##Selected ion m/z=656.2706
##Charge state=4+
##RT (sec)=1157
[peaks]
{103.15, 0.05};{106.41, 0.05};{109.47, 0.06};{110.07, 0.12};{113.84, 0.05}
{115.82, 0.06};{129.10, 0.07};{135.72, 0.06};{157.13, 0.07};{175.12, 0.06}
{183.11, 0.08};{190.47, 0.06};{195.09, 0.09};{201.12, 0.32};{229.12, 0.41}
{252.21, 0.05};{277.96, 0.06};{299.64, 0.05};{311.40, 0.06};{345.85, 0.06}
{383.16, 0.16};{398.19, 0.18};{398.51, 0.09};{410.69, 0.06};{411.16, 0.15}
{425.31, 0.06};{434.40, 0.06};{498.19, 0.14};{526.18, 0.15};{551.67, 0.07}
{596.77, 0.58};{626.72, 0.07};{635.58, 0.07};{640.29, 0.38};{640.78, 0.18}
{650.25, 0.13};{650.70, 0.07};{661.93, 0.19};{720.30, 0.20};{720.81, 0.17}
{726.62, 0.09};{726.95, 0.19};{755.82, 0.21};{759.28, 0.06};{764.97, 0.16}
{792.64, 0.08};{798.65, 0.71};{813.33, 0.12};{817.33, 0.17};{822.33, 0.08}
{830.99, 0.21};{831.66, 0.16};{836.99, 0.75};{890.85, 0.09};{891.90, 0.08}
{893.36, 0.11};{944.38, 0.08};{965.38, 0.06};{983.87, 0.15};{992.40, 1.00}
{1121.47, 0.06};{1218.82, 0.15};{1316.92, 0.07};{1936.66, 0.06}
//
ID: LDTDGHPTC(cam)DAC(cam)SPGHSGRHC(cam)ER
Confidence in the match: very high
Elemental formula: C101H156N38O39S3 | Monoisotopic mass: 2621.0554 Da | Share of listed intensity explained: 60% | Protein match: Basement membrane-specific heparan sulfate proteoglycan core protein (HSPG2, P98160) | Protein positions: 1226-1248 | Measured neutral mass: 2621.053 Da | Order not shown by the fragments: G5-H6, P7-T8, P14-E22
Peak identities: 175.12 (y1) | 596.77 (y10²⁺) | 398.19 (y10³⁺) | 640.29 (y11²⁺) | 720.30 (y12²⁺) | 755.82 (y13²⁺) | 813.33 (y14²⁺) | 893.36 (y15²⁺) | 992.40 (y17²⁺) | 661.93 (y17³⁺) | 726.62 (y19³⁺) | 764.97 (y20³⁺) | 798.65 (y21³⁺) | 836.99 (y22³⁺) | 229.12 (b2) | 201.12 (a2) | 195.09 (int GH) | 411.16 (int TDGH) | 110.07 (imm H) | 726.95 (y19³⁺+i)

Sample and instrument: Origin (species): Homo sapiens. Fragmented using HCD.